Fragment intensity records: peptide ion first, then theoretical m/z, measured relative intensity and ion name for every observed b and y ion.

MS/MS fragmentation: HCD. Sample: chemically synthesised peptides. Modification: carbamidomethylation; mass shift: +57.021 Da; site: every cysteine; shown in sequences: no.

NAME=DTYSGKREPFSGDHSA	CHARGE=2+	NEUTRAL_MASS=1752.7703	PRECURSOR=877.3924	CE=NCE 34
idx | Ion m/z | Height | ion
1 | 217.082 | 172 | b2
2 | 314.146 | 621 | y3
3 | 486.194 | 103 | y5
4 | 573.226 | 172 | y6
5 | 644.307 | 69 | y12²⁺
6 | 720.823 | 517 | b13²⁺
7 | 789.353 | 1000 | b14²⁺
8 | 808.395 | 103 | b7
9 | 817.348 | 207 | y8
10 | 819.879 | 414 | y15²⁺
11 | 832.869 | 655 | b15²⁺
12 | 937.437 | 207 | b8
13 | 1102.491 | 69 | y10
14 | 1181.559 | 103 | b10
15 | 1287.608 | 69 | y12
16 | 1325.612 | 138 | b12
17 | 1440.639 | 310 | b13
END

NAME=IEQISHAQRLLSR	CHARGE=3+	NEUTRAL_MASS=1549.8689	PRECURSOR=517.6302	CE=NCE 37
idx | Ion m/z | Height | ion
1 | 175.119 | 210 | y1
2 | 243.134 | 170 | b2
3 | 262.151 | 40 | y2
4 | 371.193 | 90 | b3
5 | 375.235 | 40 | y3
6 | 386.743 | 20 | y6²⁺
7 | 422.262 | 130 | y7²⁺
8 | 488.319 | 60 | y4
9 | 490.791 | 200 | y8²⁺
10 | 532.286 | 10 | b9²⁺
11 | 534.307 | 740 | y9²⁺
12 | 590.849 | 580 | y10²⁺
13 | 654.878 | 1000 | y11²⁺
14 | 719.400 | 870 | y12²⁺
15 | 843.516 | 20 | y7
END

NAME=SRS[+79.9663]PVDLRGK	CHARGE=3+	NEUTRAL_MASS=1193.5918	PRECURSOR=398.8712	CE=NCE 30
idx | Ion m/z | Height | ion
1 | 204.134 | 20 | y2
2 | 206.073 | 10 | b3²⁺
3 | 237.163 | 770 | y4²⁺
4 | 244.140 | 210 | b2
5 | 294.677 | 100 | y5²⁺
6 | 360.235 | 90 | y3
7 | 392.737 | 80 | y7²⁺
8 | 411.139 | 250 | b3
9 | 473.319 | 390 | y4
10 | 588.346 | 1000 | y5
11 | 607.260 | 60 | b5
12 | 687.415 | 70 | y6
13 | 722.287 | 190 | b6
END

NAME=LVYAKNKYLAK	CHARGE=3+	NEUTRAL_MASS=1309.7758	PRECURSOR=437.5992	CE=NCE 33
idx | Ion m/z | Height | ion
1 | 147.113 | 610 | y1
2 | 213.160 | 320 | b2
3 | 218.150 | 580 | y2
4 | 331.234 | 240 | y3
5 | 368.721 | 20 | y6²⁺
6 | 376.223 | 10 | b3
7 | 432.769 | 470 | y7²⁺
8 | 468.287 | 650 | y8²⁺
9 | 494.297 | 310 | y4
10 | 549.819 | 1000 | y9²⁺
11 | 599.353 | 250 | y10²⁺
12 | 622.392 | 180 | y5
13 | 736.435 | 510 | y6
14 | 864.530 | 320 | y7
15 | 935.567 | 270 | y8
16 | 980.556 | 20 | b8
17 | 1098.631 | 20 | y9
END

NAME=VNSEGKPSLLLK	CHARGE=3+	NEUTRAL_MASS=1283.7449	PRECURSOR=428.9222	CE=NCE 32
idx | Ion m/z | Height | ion
1 | 147.113 | 520 | y1
2 | 214.119 | 210 | b2
3 | 260.197 | 340 | y2
4 | 301.151 | 20 | b3
5 | 335.729 | 100 | y6²⁺
6 | 373.281 | 140 | y3
7 | 399.776 | 20 | y7²⁺
8 | 428.287 | 90 | y8²⁺
9 | 486.365 | 50 | y4
10 | 492.808 | 50 | y9²⁺
11 | 536.324 | 260 | y10²⁺
12 | 573.397 | 90 | y5
13 | 593.346 | 180 | y11²⁺
14 | 670.450 | 1000 | y6
15 | 798.545 | 40 | y7
16 | 855.566 | 200 | y8
17 | 984.609 | 50 | y9
END

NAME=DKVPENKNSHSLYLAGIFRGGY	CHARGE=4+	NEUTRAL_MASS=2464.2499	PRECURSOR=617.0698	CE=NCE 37
idx | Ion m/z | Height | ion
1 | 182.081 | 180 | y1
2 | 239.103 | 20 | y2
3 | 244.129 | 540 | b2
4 | 296.124 | 20 | y3
5 | 300.150 | 30 | y5²⁺
6 | 343.198 | 710 | b3
7 | 356.692 | 50 | y6²⁺
8 | 383.860 | 50 | b10³⁺
9 | 385.203 | 10 | y7²⁺
10 | 412.870 | 100 | b11³⁺
11 | 450.565 | 30 | b12³⁺
12 | 452.225 | 130 | y4
13 | 504.920 | 20 | b13³⁺
14 | 569.293 | 30 | b5
15 | 575.286 | 40 | b10²⁺
16 | 599.294 | 1000 | y5
17 | 618.802 | 90 | b11²⁺
18 | 675.344 | 130 | b12²⁺
19 | 712.378 | 180 | y6
20 | 727.383 | 10 | y13²⁺
21 | 756.876 | 110 | b13²⁺
22 | 769.399 | 930 | y7
23 | 813.418 | 40 | b14²⁺
24 | 840.436 | 590 | y8
25 | 953.520 | 110 | y9
26 | 1013.511 | 10 | y18²⁺
27 | 1116.584 | 20 | y10
END

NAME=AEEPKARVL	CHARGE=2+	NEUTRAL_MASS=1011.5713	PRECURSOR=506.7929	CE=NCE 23
idx | Ion m/z | Height | ion
1 | 132.102 | 10 | y1
2 | 201.087 | 690 | b2
3 | 231.170 | 20 | y2
4 | 330.130 | 410 | b3
5 | 342.232 | 930 | y6²⁺
6 | 387.271 | 40 | y3
7 | 391.711 | 100 | b7²⁺
8 | 406.753 | 550 | y7²⁺
9 | 441.246 | 220 | b8²⁺
10 | 458.309 | 140 | y4
11 | 471.274 | 170 | y8²⁺
12 | 586.404 | 60 | y5
13 | 626.314 | 20 | b6
14 | 683.456 | 1000 | y6
15 | 812.499 | 160 | y7
END

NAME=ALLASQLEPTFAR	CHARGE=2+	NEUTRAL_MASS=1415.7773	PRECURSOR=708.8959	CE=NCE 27
idx | Ion m/z | Height | ion
1 | 175.119 | 60 | y1
2 | 185.128 | 590 | b2
3 | 246.156 | 60 | y2
4 | 298.213 | 710 | b3
5 | 369.250 | 230 | b4
6 | 393.224 | 30 | y3
7 | 456.282 | 80 | b5
8 | 481.259 | 30 | y8²⁺
9 | 494.272 | 20 | y4
10 | 524.775 | 60 | y9²⁺
11 | 560.293 | 20 | y10²⁺
12 | 584.340 | 130 | b6
13 | 591.325 | 1000 | y5
14 | 616.835 | 120 | y11²⁺
15 | 673.377 | 10 | y12²⁺
16 | 697.424 | 120 | b7
17 | 720.367 | 780 | y6
18 | 826.467 | 70 | b8
19 | 833.452 | 760 | y7
20 | 961.510 | 380 | y8
21 | 1048.542 | 910 | y9
22 | 1119.579 | 590 | y10
23 | 1232.663 | 120 | y11
END

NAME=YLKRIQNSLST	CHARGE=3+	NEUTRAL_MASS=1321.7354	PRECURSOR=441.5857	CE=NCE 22
idx | Ion m/z | Height | ion
1 | 120.066 | 680 | y1
2 | 207.098 | 300 | y2
3 | 277.155 | 90 | b2
4 | 458.772 | 40 | b7²⁺
5 | 502.288 | 400 | b8²⁺
6 | 558.830 | 1000 | b9²⁺
7 | 580.343 | 50 | y10²⁺
8 | 602.346 | 890 | b10²⁺
9 | 674.435 | 10 | b5
10 | 802.493 | 20 | b6
11 | 1003.568 | 20 | b8
END